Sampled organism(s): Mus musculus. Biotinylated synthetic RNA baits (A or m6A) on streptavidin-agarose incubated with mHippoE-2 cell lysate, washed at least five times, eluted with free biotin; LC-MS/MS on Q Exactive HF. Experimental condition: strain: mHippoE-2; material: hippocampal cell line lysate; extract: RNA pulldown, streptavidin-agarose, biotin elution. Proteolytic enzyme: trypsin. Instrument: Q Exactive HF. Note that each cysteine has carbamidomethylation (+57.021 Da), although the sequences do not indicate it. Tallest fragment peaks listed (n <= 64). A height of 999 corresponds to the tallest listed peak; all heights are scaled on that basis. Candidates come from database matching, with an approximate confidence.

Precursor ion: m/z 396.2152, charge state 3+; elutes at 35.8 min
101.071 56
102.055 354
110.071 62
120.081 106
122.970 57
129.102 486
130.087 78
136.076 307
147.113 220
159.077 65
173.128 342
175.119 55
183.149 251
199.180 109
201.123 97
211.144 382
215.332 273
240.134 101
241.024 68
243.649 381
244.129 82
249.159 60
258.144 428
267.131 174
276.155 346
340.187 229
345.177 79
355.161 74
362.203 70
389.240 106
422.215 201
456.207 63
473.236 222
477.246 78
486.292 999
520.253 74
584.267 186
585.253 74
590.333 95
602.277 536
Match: KEVESQLPEK
Estimated confidence: highly likely
Other candidates: KEVESQPLEK (less likely)
Mods: none | Formula: C51H87N13O19 | Calculated monoisotopic mass: 1185.6241 Da | Precursor error: -0.3 ppm | Cleavages seen: 4 of 9 | Protein: SWI/SNF-related matrix-associated actin-dependent regulator of chromatin subfamily A member 2 (Smarca2, Q6DIC0) | Position in protein: 957-966 | Measured neutral mass: 1185.624 Da | Residues whose order the peaks leave open: K1-E2, V3-Q6, L7-P8
Interpreted peaks (top candidate):
m/z 101.071: Imm-Q
m/z 102.055: Imm-E
m/z 129.102: y1-H2O
m/z 130.087: y1-NH3
m/z 147.113: y1
m/z 240.134: b2-H2O
m/z 243.649: y4^2
m/z 258.144: b2
m/z 276.155: y2
m/z 340.187: b3-NH3
m/z 486.292: y4